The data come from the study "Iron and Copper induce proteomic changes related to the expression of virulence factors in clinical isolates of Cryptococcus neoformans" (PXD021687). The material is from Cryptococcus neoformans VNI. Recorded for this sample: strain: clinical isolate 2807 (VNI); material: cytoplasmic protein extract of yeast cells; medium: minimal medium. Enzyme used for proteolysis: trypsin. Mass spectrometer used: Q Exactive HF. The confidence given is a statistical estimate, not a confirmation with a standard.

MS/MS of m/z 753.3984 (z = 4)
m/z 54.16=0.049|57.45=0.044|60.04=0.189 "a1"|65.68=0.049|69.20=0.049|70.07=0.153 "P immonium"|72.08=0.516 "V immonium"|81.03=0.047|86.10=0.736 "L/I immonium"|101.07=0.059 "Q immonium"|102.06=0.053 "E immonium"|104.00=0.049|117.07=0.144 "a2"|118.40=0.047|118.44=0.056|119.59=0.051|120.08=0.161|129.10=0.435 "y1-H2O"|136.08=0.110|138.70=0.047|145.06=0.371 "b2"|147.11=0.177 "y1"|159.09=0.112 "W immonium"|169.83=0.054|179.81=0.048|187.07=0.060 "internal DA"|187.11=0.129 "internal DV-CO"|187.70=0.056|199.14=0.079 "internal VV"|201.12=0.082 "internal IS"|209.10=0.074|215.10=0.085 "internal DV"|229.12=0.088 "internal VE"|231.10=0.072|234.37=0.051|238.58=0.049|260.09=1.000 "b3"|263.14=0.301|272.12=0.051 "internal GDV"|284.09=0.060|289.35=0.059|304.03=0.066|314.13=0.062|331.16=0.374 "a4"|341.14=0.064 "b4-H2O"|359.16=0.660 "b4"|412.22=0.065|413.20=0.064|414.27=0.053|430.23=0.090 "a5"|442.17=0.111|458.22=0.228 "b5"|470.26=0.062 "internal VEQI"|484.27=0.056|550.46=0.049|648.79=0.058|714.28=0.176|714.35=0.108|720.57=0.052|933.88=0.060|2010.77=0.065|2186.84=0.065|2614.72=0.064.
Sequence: SGDVVEQIIKPQWWISC[Carbamidomethyl]KPLAEDALK (prob. 0.60)